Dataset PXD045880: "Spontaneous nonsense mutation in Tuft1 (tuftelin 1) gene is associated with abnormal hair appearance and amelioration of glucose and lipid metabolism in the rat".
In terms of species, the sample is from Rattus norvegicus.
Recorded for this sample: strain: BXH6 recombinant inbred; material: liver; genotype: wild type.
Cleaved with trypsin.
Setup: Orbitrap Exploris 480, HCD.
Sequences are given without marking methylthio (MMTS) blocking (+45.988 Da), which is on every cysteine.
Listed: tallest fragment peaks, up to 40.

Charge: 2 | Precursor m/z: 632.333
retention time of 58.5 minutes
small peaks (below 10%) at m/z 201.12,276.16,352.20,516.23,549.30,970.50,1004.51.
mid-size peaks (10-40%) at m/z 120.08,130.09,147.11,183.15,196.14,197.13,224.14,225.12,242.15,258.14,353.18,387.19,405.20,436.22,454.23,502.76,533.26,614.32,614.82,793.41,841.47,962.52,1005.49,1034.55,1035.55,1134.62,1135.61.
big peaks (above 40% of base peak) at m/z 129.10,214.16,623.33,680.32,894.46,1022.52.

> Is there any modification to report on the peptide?
Modifications to report: none.

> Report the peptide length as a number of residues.
10 residues long.

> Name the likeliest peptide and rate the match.
1. QLQTLFQEEK, probability 99%

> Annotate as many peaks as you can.
120.08: imm(F)
129.10: y1-H2O
130.09: y1-NH3
147.11: y1
214.16: a2
224.14: b2-H2O
225.12: b2-NH3
242.15: b2
258.14: y2-H2O
352.20: b3-H2O
353.18: b3-NH3
405.20: y3
454.23: b4-NH3
502.76: y8-H2O²⁺
516.23: y4-NH3
533.26: y4
623.33: p-H2O²⁺
680.32: y5
793.41: y6
894.46: y7
970.50: b8-H2O
1004.51: y8-H2O
1005.49: y8-NH3
1022.52: y8
1135.61: y9

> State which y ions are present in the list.
y1, y3, y4, y5, y6, y7, y8 and y9.

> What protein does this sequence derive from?
UDP-glucose:glycoprotein glucosyltransferase 1 (Uggt1, Q9JLA3), residues 1522 to 1531 (shared; other genes: 1).

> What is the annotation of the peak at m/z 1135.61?
The ion y9 accounts for m/z 1135.61: the last 9 residues (LQTLFQEEK), charge 1+.

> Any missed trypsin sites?
Count: 0.